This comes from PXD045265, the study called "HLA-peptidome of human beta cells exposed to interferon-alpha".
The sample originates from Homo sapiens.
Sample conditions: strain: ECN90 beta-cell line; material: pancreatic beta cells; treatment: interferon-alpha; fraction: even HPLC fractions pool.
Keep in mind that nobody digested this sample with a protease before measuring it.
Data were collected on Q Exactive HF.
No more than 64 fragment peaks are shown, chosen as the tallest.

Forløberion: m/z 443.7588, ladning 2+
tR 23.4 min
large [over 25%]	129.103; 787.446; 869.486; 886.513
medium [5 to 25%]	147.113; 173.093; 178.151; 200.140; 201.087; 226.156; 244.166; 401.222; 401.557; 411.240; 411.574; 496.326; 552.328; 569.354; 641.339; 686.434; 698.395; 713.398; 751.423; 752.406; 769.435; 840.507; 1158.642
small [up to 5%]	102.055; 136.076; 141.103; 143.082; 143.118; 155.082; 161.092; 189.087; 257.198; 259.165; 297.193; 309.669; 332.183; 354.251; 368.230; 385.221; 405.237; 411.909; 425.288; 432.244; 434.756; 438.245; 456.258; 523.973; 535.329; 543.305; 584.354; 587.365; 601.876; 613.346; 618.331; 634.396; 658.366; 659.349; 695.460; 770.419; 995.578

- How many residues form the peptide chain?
  A total of 8 residues.

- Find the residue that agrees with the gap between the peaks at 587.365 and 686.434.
  The gap equals 99.069 and corresponds to valine (V), which has a residue mass of 99.068.

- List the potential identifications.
  1. AEVRANKV (99%)

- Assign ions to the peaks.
  102.055: imm E
173.093: a2+
201.087: b2+
385.221: b7++
434.756: precursor-H2O++
438.245: b4-H2O+
456.258: b4+
587.365: y5+
613.346: a6+
641.339: b6+
686.434: y6+
751.423: b7-H2O+
752.406: b7-NH3+
769.435: b7+
886.513: precursor+